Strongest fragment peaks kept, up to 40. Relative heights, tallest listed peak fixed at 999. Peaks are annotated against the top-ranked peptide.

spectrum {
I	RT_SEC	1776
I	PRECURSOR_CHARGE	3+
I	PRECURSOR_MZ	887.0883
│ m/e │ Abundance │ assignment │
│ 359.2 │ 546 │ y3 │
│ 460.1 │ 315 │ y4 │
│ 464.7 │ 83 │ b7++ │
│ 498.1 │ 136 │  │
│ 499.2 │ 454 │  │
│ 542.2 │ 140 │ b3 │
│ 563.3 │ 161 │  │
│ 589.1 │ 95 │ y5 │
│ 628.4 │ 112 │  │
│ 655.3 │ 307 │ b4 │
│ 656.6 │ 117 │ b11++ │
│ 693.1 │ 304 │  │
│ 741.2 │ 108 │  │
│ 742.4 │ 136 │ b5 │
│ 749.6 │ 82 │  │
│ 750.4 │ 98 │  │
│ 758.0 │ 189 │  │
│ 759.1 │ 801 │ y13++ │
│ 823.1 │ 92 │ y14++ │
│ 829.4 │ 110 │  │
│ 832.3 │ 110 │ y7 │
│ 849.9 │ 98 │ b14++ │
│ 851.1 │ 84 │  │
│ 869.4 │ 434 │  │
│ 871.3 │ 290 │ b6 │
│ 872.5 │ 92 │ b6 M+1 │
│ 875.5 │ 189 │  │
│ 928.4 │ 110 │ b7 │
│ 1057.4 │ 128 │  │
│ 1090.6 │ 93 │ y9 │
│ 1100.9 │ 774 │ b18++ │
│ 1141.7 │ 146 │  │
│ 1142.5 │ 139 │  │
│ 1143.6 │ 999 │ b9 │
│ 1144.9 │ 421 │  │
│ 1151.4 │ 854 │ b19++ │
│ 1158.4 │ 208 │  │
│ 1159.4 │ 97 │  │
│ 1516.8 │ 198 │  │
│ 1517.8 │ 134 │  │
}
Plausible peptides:
* [+229.1629]-AAK[+42.0106]LSEGSQPAEEEEDQETPSR 99%
Modifications: a TMT 6/10/11-plex tag on the N-terminus and acetylation on K3; Calculated monoisotopic mass: 2658.2460 Da; Precursor error: -1.1 ppm; Explained intensity: 61%; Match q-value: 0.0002; Source protein: Apoptotic chromatin condensation inducer in the nucleus (ACIN1, Q9UKV3); Measured neutral mass: 2658.243 Da

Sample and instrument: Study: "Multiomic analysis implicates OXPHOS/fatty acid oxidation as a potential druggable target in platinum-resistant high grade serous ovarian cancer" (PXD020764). Sample organism: Homo sapiens. Sample conditions: material: cells; health: high grade serous ovarian cancer; extract: acetyl-lysine peptide enrichment (acetylome); multiplexed conditions: cell line pairs (platinum-sensitive and resistant), carboplatin 8 h, 24 h or vehicle, plus bridge channel. Proteins were subjected to digestion with trypsin. Data were collected with CID fragmentation on Orbitrap Fusion. Fragment masses are of low resolution, good to about 0.5 m/z.